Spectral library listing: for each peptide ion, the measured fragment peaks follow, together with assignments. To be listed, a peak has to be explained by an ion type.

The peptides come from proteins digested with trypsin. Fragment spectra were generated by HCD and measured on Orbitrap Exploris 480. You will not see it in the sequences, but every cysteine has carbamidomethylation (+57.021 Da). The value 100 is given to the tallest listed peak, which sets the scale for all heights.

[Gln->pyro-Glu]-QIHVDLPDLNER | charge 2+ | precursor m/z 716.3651
110.071	23	H immonium
175.119	13	y1
207.112	13	b2-18
334.188	13	a3
362.182	84	b3
433.256	17	a4
461.250	27	b4
531.288	22	y4
576.276	61	b5
604.307	26	y10^2
661.367	9	a6
689.362	32	b6
707.361	9	prec-18^2
707.854	8	prec-17^2
743.367	93	y6
856.450	36	y7
971.478	100	y8
1070.546	39	y9
Match probability: 0.99

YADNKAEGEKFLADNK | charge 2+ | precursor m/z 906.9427
129.102	32	y1-18
136.075	11	Y immonium
207.112	9	a2
235.107	11	b2
243.145	10	y2-18
261.155	64	y2
376.182	21	y3
447.219	29	y4
464.176	10	b4
560.303	16	y5
592.271	12	b5
663.308	20	b6
707.372	18	y6
732.378	39	y13^2
776.867	14	b14^2
789.890	23	y14^2
792.352	22	b7
825.404	13	y15^2
833.889	12	b15^2
834.386	16	b15^2+i
835.470	11	y7
897.940	38	prec-18^2
898.430	100	prec-17^2
978.419	11	b9
1021.530	30	y9
1106.506	11	b10
1150.573	29	y10
1204.591	9	y11-17
1221.611	57	y11
1253.583	10	b11
1349.699	10	y12
1366.661	17	b12
1437.703	14	b13
1552.725	31	b14
Match probability: 0.99

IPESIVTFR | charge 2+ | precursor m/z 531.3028
120.081	64	F immonium
175.119	31	y1
474.761	100	y8^2
522.307	17	y4
722.421	60	y6
851.460	47	y7
948.515	36	y8
Match probability: 0.99

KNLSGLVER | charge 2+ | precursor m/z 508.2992
101.107	13	a1
102.055	9	E immonium
143.118	15	internal-GL-28
171.113	7	internal-GL
175.119	24	y1
200.139	21	internal-NL-28
226.118	15	b2-17
228.134	8	internal-NL
243.146	8	b2
356.229	7	b3
499.298	10	prec-18^2
499.787	38	prec-17^2
573.335	21	y5
660.368	60	y6
773.452	59	y7
870.466	7	y8-17
887.494	100	y8
Match probability: 0.99

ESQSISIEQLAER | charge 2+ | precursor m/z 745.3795
101.071	17	Q immonium
102.055	2	a1
173.128	2	internal-SI-28
175.119	6	y1
198.087	5	internal-SQ-18
199.071	4	b2-18
201.123	2	internal-SI
216.098	6	internal-SQ
304.161	4	y2
327.130	12	b3-18
345.140	4	b3
375.198	8	y3
414.161	18	b4-18
432.172	6	b4
488.282	5	y4
527.245	6	b5-18
614.276	3	b6-18
616.341	9	y5
628.335	5	y11-18^2
858.467	18	y7
927.488	3	y8-18
928.480	2	y8-17
945.499	100	y8
1058.583	19	y9
1145.615	28	y10
1273.675	2	y11
Match probability: 0.99